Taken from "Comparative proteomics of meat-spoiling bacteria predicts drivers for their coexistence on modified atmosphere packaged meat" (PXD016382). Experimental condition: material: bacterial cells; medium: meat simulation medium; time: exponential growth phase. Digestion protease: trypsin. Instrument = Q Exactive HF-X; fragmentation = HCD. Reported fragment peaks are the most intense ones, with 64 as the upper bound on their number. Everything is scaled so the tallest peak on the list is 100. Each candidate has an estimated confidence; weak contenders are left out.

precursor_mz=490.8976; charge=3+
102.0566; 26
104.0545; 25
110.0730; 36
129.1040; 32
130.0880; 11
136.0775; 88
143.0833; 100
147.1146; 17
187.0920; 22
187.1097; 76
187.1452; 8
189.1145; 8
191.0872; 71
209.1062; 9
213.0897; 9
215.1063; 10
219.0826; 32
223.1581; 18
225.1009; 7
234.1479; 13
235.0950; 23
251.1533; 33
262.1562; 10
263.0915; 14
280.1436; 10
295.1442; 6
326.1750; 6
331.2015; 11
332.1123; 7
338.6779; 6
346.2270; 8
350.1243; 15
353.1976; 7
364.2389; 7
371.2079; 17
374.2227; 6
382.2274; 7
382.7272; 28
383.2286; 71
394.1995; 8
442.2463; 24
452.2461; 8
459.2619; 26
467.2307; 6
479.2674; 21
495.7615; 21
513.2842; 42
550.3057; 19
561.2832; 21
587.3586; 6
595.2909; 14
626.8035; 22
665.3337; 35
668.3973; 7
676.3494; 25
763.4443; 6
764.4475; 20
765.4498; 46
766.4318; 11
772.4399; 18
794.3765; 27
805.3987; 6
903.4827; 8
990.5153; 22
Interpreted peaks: 147.1146 -> y1; 459.2619 -> y4; 587.3586 -> y5; 772.4399 -> y7; 903.4827 -> y8; 452.2461 -> y8++; 990.5153 -> y9; 495.7615 -> y9++; 561.2832 -> y10++; 626.8035 -> y11++; 219.0826 -> b2; 350.1243 -> b3; 129.1040 -> y1-H2O; 130.0880 -> y1-NH3; 332.1123 -> b3-H2O; 191.0872 -> a2; 104.0545 -> imm. M
Sequences that fit:
#1 SMMMSMGQKPSQK, probability 0.98
Modifications: none; Monoisotopic mass: 1469.6499 Da; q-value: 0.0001; Measured neutral mass: 1469.671 Da; Order not shown by the fragments: S1-M2, G7-Q8, P10-Q12